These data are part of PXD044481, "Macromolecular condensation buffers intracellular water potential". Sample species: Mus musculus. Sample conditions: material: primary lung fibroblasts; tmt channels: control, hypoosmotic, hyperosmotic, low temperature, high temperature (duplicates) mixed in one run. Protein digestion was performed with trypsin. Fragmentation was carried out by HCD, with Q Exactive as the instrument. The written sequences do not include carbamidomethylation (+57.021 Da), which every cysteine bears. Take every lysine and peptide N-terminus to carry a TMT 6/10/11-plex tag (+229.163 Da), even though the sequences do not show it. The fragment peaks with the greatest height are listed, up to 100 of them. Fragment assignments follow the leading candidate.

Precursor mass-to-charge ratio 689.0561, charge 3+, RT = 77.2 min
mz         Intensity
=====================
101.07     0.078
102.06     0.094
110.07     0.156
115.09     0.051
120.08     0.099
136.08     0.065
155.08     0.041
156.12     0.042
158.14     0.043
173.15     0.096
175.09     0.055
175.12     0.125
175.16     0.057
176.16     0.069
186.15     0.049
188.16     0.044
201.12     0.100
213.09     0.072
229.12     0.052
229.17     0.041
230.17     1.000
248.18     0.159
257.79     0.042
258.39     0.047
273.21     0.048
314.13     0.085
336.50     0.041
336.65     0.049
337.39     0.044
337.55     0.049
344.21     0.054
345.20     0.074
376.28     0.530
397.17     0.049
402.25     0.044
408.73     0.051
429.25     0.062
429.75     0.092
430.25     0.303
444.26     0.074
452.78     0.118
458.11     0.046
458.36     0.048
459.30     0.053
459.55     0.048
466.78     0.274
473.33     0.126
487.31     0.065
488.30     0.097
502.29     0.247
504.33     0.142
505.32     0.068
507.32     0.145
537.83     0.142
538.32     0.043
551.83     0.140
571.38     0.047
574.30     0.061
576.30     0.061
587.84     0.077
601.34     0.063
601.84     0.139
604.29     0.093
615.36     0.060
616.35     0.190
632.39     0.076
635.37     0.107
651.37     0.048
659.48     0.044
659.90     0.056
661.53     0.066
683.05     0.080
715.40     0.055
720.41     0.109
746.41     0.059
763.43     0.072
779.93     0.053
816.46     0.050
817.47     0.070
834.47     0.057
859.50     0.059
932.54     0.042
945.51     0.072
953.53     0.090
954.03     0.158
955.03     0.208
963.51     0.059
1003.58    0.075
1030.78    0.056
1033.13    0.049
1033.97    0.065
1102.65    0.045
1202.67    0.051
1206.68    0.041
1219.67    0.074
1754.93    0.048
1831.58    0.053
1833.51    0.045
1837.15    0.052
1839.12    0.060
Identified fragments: 101.07 = immonium Q, 102.06 = immonium E, 230.17 = intact tag, 376.28 = y1, 402.25 = b3²⁺, 466.78 = b4²⁺, 487.31 = y2-NH3, 502.29 = b5²⁺, 504.33 = y2, 551.83 = b6²⁺, 615.36 = y3-NH3, 616.35 = b7²⁺, 632.39 = y3, 683.05 = precursor-H2O³⁺, 816.46 = y4-H2O, 834.47 = y4, 932.54 = b4, 963.51 = y5, 1003.58 = b5, 1102.65 = b6
Best match: KESEAVEW[+15.9949]QQK
Confidence: good, 90%
Also possible: -
PTMs: oxidation on W8; Chemical formula: C83[13C]12H152N19[15N]3O28; Calculated monoisotopic mass: 2064.1460 Da; Precursor mass error: +0.2 ppm; Intensity explained: 36%; Bonds covered: 8 of 10